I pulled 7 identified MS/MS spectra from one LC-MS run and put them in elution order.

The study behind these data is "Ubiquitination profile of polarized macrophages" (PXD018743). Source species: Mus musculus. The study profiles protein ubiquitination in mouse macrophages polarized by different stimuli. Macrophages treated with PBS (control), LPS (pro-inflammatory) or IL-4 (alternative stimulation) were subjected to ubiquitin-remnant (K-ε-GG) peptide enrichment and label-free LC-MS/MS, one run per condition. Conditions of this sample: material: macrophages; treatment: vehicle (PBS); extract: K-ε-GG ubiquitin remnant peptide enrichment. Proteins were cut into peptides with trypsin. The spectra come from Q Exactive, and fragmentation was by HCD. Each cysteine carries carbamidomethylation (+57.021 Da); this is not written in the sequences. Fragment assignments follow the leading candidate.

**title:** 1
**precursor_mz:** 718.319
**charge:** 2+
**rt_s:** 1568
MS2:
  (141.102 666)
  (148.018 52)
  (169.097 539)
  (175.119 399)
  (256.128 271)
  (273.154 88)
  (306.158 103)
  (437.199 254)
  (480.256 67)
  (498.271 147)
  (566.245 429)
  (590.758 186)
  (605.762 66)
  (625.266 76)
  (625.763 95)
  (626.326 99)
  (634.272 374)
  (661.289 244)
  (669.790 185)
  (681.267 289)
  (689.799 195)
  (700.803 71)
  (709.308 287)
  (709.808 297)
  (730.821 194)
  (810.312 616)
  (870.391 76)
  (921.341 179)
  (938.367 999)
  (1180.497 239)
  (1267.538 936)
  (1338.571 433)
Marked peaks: 141.102 a2; 169.097 b2; 175.119 y1; 256.128 b3; 306.158 y2; 437.199 y3; 480.256 b4-H2O; 498.271 b4; 566.245 y4; 590.758 y8(2+); 625.266 y9-H2O(2+); 625.763 y9-NH3(2+); 626.326 b5; 634.272 y9(2+); 669.790 y10(2+); 681.267 y5; 709.308 prec-H2O(2+); 709.808 prec-NH3(2+); 810.312 y6; 870.391 b7; 921.341 y7-NH3; 938.367 y7; 1180.497 y8; 1267.538 y9; 1338.571 y10
Interpretation: PASK(gg)QEDEMMR [confident]
PTMs: a diglycine remnant of ubiquitin on K4
Chemical formula: C56H94N18O22S2
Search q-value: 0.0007
From protein: Actin-related protein 2/3 complex subunit 3 (Arpc3, Q9JM76)

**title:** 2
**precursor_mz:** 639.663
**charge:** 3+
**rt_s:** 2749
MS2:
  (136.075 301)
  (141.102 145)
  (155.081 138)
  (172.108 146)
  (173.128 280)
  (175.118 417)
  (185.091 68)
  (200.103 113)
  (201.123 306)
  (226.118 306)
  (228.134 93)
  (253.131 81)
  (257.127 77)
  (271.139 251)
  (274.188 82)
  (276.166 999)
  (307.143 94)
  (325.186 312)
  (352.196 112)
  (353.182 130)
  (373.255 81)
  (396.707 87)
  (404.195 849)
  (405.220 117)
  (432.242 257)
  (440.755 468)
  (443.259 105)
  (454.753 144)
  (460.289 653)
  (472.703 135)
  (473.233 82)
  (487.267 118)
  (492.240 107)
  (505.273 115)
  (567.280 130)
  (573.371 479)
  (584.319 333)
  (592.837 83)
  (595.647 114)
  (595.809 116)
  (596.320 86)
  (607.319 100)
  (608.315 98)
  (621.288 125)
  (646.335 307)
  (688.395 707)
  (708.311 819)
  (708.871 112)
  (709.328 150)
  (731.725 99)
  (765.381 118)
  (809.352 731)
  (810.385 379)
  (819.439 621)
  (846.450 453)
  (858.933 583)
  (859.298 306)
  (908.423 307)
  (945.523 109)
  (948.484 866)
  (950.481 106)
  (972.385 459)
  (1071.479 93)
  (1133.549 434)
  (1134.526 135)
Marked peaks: 173.128 a2; 175.118 y1; 201.123 b2; 276.166 y2; 325.186 int. PQV; 432.242 b7-H2O(2+); 487.267 int. PFK(gg); 492.240 y4; 505.273 b8(2+); 567.280 y10(2+); 584.319 int. PPFK(gg); 596.320 b10-H2O(2+); 621.288 y5; 708.311 y6; 809.352 y7; 858.933 y14(2+); 908.423 y8; 1133.549 y10
Interpretation: LSPPFK(gg)PQVTSETDTR [confident]
PTMs: a diglycine remnant of ubiquitin on K6
Chemical formula: C83H133N23O29
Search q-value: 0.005
From protein: RAC-alpha serine/threonine-protein kinase (Akt1, P31750)

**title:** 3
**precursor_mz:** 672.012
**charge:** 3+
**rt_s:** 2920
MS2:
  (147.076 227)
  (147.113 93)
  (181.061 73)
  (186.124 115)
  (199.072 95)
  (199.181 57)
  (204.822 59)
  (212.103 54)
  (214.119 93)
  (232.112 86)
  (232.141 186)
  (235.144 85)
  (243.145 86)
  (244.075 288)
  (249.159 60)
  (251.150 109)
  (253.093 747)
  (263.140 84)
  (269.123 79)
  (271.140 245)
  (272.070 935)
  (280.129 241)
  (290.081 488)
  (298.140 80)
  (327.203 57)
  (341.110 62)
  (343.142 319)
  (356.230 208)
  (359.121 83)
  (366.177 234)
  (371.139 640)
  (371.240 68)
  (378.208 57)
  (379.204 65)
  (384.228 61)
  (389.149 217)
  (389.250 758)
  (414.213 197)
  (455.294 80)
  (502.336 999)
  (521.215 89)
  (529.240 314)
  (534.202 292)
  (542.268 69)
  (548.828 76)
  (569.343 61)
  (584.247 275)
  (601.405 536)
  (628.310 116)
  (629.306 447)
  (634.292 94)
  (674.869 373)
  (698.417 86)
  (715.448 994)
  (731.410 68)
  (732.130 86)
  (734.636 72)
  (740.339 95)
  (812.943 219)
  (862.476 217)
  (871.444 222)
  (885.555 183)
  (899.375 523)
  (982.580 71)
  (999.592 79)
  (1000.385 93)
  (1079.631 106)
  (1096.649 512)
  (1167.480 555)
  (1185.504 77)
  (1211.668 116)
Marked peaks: 147.113 y1; 186.124 int. NV-CO; 212.103 int. PN; 214.119 int. NV; 235.144 int. VY-CO; 251.150 int. IH; 253.093 int. HD; 263.140 int. VY; 269.123 int. PNG; 272.070 b2-H2O; 290.081 b2; 327.203 int. LNV; 356.230 int. LK(gg); 366.177 int. IHD; 371.139 b3-H2O; 371.240 y2-H2O; 384.228 int. GLNV; 389.149 b3; 389.250 y2; 414.213 int. YIH; 502.336 y3; 529.240 int. YIHD; 534.202 b4-H2O; 548.828 y9(2+); 569.343 int. NVLK(gg); 584.247 b10-H2O(2+); 601.405 y4; 674.869 y11(2+); 698.417 y5-NH3; 715.448 y5; 731.410 y12(2+); 812.943 y13(2+); 862.476 y14(2+); 885.555 y7; 899.375 b7-H2O; 982.580 y8-NH3; 999.592 y8; 1079.631 y9-NH3; 1096.649 y9; 1167.480 b10-H2O; 1185.504 b10; 1211.668 y10
Interpretation: ECVYIHDPNGLNVLK(gg)K via the M+1 peak [confident]
PTMs: a diglycine remnant of ubiquitin on K15
Chemical formula: C88H141N25O27S
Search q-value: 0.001
From protein: Stabilin-1 (Stab1, Q8R4Y4)

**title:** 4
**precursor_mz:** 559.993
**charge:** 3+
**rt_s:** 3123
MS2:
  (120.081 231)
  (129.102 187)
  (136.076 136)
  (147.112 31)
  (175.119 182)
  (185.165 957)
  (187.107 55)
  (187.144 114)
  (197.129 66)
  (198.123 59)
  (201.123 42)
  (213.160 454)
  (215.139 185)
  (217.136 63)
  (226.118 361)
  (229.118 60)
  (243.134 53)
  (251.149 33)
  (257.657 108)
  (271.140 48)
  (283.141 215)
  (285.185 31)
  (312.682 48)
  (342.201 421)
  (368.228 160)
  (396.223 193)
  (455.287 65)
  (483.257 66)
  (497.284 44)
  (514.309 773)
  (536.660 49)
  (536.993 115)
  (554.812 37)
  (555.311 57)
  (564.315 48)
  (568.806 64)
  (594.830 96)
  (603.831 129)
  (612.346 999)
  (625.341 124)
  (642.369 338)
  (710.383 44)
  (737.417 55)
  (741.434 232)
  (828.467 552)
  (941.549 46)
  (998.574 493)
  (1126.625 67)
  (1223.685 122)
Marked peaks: 175.119 y1; 185.165 a2; 187.107 int. SV; 198.123 int. PQ-CO; 201.123 int. LS; 213.160 b2; 215.139 int. EI-CO; 226.118 int. PQ; 229.118 int. VE; 243.134 int. EI; 257.657 y3(2+); 283.141 int. PQG; 342.201 b3; 396.223 int. IPQG; 455.287 b4; 483.257 int. PQGLS; 497.284 y3-NH3; 514.309 y3; 554.812 y9-H2O(2+); 555.311 y9-NH3(2+); 603.831 y10-NH3(2+); 612.346 y10(2+); 625.341 y4-NH3; 642.369 y4; 737.417 b7; 741.434 y5; 828.467 y6; 941.549 y7; 998.574 y8; 1126.625 y9; 1223.685 y10
Interpretation: LVEIPQGLSVQPK(gg)R [confident]
PTMs: a diglycine remnant of ubiquitin on K13
Chemical formula: C74H128N22O22
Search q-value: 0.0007
From protein: E3 ubiquitin-protein ligase RNF213 (Rnf213, E9Q555)

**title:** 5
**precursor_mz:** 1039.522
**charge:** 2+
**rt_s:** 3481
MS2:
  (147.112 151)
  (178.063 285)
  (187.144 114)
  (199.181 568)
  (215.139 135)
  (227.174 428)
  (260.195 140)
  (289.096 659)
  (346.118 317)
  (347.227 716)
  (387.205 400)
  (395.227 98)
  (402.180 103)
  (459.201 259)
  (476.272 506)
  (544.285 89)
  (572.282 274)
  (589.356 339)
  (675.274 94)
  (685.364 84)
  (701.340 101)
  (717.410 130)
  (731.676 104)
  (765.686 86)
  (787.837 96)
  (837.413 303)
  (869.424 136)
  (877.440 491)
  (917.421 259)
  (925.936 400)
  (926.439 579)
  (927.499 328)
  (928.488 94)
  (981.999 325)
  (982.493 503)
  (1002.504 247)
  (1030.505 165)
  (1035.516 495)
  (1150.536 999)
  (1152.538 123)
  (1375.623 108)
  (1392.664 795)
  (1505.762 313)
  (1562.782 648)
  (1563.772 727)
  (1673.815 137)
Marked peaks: 147.112 y1; 199.181 a2; 227.174 b2; 260.195 y2; 289.096 int. CQ; 346.118 int. CQG; 347.227 y3; 387.205 b3; 402.180 int. LCQ; 459.201 int. LCQG; 476.272 y4; 544.285 a5; 572.282 b5; 589.356 y5; 685.364 b6; 717.410 y6; 837.413 y14-NH3(2+); 877.440 y7; 917.421 y15-NH3(2+); 925.936 y15(2+); 926.439 y15(2+) iso1; 927.499 b7; 982.493 y16(2+); 1030.505 prec-NH3(2+); 1035.516 y9; 1150.536 y10; 1392.664 y11; 1505.762 y12; 1562.782 y13; 1563.772 y13 iso1; 1673.815 y14-NH3
Interpretation: ILCQGLK(gg)DSACQLESLK via the M+1 peak [confident]
PTMs: a diglycine remnant of ubiquitin on K7
Chemical formula: C86H149N25O30S2
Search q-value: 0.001
From protein: Ribonuclease inhibitor (Rnh1, Q91VI7)

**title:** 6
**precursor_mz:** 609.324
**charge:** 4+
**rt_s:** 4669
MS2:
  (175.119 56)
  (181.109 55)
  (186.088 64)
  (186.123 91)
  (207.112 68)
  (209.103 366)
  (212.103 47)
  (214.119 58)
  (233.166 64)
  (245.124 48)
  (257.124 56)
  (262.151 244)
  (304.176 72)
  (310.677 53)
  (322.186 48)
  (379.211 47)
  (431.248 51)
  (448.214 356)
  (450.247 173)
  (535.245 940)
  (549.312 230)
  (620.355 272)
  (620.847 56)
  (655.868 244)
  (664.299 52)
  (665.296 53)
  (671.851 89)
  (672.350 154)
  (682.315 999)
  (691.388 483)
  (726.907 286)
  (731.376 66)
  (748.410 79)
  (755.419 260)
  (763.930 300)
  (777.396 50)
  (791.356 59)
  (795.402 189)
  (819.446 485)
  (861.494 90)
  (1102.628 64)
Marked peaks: 175.119 y1; 181.109 a2; 186.088 int. GQ; 209.103 b2; 214.119 int. AAA; 245.124 y2-NH3; 257.124 int. AGQ; 262.151 y2; 304.176 b3-H2O; 310.677 b7(2+); 322.186 b3; 379.211 b4; 431.248 b9(2+); 448.214 y4; 450.247 b5; 535.245 y5; 549.312 b6; 620.355 b7; 655.868 b13(2+); 664.299 y6-H2O; 665.296 y6-NH3; 682.315 y6; 691.388 b14(2+); 726.907 b15(2+); 731.376 b8-NH3; 748.410 b8; 755.419 b16(2+); 777.396 y7-H2O; 795.402 y7; 819.446 b17(2+); 861.494 b9; 1102.628 b11
Interpretation: HALGAVAQLLQHAAAGQIFSGESR via the M+2 peak [confident]
PTMs: none
Chemical formula: C106H170N34O32
From protein: IQ motif containing GTPase activating protein 3 (Iqgap3, F8VQ29)

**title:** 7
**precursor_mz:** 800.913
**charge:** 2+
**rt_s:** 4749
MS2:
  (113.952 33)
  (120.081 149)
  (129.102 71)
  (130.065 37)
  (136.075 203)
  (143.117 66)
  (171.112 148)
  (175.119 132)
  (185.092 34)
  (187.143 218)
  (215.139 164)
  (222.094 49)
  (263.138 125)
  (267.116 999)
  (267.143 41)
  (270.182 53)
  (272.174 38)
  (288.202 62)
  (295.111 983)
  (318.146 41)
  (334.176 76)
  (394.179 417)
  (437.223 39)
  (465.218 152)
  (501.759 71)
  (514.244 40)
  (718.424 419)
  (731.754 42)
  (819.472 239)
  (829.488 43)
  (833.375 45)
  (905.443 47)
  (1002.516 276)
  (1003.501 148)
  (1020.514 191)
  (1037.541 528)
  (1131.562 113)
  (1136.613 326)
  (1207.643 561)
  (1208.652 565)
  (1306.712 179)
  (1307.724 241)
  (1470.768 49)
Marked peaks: 136.075 imm. Y; 143.117 int. VA-CO; 171.112 int. VA; 175.119 y1; 263.138 int. YV; 267.116 a2; 270.182 int. VAV; 288.202 y2; 295.111 b2; 318.146 int. VW(diox); 334.176 int. YVA; 394.179 b3; 437.223 a4; 465.218 b4; 718.424 y6; 819.472 y7; 1020.514 y8-NH3; 1037.541 y8; 1136.613 y9; 1207.643 y10; 1208.652 y10 iso1; 1306.712 y11; 1307.724 y11 iso1
Interpretation: MYVAVW(diox)TPYGILR [probable]
PTMs: dioxidation on W6
Chemical formula: C76H113N17O19S
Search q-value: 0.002
From protein: Coagulation factor XIII A chain (F13a1, Q8BH61)